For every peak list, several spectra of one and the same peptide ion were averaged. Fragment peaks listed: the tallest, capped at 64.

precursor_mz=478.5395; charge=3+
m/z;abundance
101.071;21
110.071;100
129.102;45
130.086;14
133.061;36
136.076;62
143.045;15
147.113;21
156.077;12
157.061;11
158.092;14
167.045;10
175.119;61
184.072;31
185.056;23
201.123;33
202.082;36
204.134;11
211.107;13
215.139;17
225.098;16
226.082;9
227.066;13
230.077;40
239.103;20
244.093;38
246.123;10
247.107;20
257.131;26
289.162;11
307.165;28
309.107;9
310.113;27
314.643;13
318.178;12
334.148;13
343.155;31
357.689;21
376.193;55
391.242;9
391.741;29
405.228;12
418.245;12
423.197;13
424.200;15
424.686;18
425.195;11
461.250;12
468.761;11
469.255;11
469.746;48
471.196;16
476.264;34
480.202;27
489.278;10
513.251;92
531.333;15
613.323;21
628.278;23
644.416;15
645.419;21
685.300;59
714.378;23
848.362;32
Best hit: NDLDQYGN(deam)HSNR
Match probability: 99%
Modified residues: deamidation on N8
Calculated mass: 1432.5967 Da
Cleavages seen: 8 of 11
Protein's organism: Escherichia coli
Residues whose order the peaks leave open: N1-D2, L3-Q5
Peak identities:
immonium Q	101.07
immonium H	110.07
immonium Y	136.08
y1-17	158.09
y1	175.12
a2	202.08
int. HS	225.10
b2	230.08
int. DQ	244.09
y4^2+	257.13
y2	289.16
int. GN(deam)H	310.11
y5^2+	314.64
y6-18^2+	334.15
y3	376.19
y7^2+	424.69
y7^2+ isotope	425.20
y8-17^2+	480.20
y4	513.25
y5	628.28
y6	685.30
y7	848.36

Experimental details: The biological source of the sample is Escherichia coli. Fragmentation was done with HCD.